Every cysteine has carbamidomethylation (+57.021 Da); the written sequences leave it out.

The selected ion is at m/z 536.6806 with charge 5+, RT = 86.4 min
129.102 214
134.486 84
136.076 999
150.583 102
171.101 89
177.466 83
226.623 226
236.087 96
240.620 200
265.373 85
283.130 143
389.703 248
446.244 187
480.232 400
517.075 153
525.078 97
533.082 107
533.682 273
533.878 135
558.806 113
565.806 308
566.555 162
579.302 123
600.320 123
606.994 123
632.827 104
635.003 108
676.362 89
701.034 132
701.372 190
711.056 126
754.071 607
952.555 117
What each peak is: 283.130 [y2], 565.806 [y9^2], 701.034 [y18^3], 480.232 [b4], 240.620 [b4^2], 579.302 [b5], 389.703 [b7^2], 446.244 [b8^2], 711.056 [b19^3], 754.071 [b20^3], 533.082 [precursor-18^5], 136.076 [immonium Y], 701.372 [y18^3+i]
Leading candidate: DRAHVAQLCEKAGLLQRALEHYT
Probability: 90%
Other candidates: none
Modified residues: only the fixed ones | Formula: C115H187N37O35S | Precursor error: -1.7 ppm | Matched intensity: 59% | Protein match: Clathrin heavy chain (LOC113493842, A0A7E5VH70) | Organism: Trichoplusia ni

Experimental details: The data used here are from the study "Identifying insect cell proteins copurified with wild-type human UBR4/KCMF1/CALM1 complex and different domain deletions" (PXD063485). Sample: Trichoplusia ni. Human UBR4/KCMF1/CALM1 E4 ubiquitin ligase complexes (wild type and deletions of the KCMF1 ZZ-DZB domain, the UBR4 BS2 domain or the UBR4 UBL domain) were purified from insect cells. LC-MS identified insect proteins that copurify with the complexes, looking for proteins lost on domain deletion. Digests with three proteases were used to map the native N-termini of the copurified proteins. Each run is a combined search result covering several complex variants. Sample details: strain: High Five cells; material: purified recombinant human UBR4/KCMF1/CALM1 complex with copurified insect proteins; extract: HisTrap affinity and size-exclusion purification. Proteins were proteolysed with Asp-N. Instrument used: Orbitrap Exploris 480. Fragmentation used: HCD.